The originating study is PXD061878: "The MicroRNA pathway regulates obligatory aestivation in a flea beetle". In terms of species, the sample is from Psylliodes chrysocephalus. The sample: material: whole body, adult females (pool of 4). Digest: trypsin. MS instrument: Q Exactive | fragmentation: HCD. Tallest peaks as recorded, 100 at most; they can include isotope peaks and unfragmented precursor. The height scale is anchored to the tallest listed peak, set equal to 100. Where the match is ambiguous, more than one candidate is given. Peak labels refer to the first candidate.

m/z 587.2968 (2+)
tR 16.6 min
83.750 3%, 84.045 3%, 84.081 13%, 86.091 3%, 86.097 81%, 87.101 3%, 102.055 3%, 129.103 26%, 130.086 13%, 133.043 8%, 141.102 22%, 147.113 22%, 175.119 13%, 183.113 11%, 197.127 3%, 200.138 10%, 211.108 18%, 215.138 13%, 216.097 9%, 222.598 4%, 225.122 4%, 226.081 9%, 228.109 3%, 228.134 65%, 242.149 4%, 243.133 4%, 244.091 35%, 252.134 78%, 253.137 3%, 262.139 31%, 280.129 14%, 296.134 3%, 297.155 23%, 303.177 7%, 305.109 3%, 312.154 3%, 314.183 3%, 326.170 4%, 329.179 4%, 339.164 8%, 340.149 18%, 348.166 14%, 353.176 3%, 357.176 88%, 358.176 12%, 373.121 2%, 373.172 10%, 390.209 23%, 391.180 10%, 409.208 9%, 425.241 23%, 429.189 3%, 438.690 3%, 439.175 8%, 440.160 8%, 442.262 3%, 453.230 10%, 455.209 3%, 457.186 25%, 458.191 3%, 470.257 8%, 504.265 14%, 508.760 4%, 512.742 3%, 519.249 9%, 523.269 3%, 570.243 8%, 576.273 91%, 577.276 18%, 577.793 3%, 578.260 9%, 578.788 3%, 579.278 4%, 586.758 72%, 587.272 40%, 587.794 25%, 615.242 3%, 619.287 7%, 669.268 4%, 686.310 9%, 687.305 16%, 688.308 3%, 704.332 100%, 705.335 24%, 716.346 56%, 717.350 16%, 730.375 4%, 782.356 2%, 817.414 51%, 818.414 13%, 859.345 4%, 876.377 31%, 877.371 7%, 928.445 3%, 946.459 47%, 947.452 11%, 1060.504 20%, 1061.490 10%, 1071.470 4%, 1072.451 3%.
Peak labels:
175.119 → y1
303.177 → y3
390.209 → y4
519.249 → y5
576.273 → y6
704.332 → y7
817.414 → y8
409.208 → y8++
946.459 → y9
1060.504 → y10
228.134 → b2
357.176 → b3
470.257 → b4
928.445 → b9
280.129 → y6-NH3++
687.305 → y7-NH3
211.108 → b2-NH3
339.164 → b3-H2O
340.149 → b3-NH3
453.230 → b4-NH3
200.138 → a2
329.179 → a3
442.262 → a4
578.788 → prec-NH3++
215.138 → int EL-CO
216.097 → int SGA
225.122 → int EL-H2O
226.081 → int NE-H2O
242.149 → int LQ
243.133 → int EL
244.091 → int NE
84.045 → imm(E-H2O)
86.097 → imm(L/I)
102.055 → imm(E)
87.101 → imm(L/I) isotope
358.176 → b3 isotope
577.276 → y6 isotope
688.308 → y7-NH3 isotope
705.335 → y7 isotope
818.414 → y8 isotope
Likeliest peptide: INELQGESGAR
Estimated confidence: almost certain
Mods: none
Theoretical neutral mass: 1172.5786 Da
Precursor error: +0.4 ppm
Explained intensity: 54%
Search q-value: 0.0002
Protein's organism: Psylliodes chrysocephalus
Precursor neutral mass: 1172.579 Da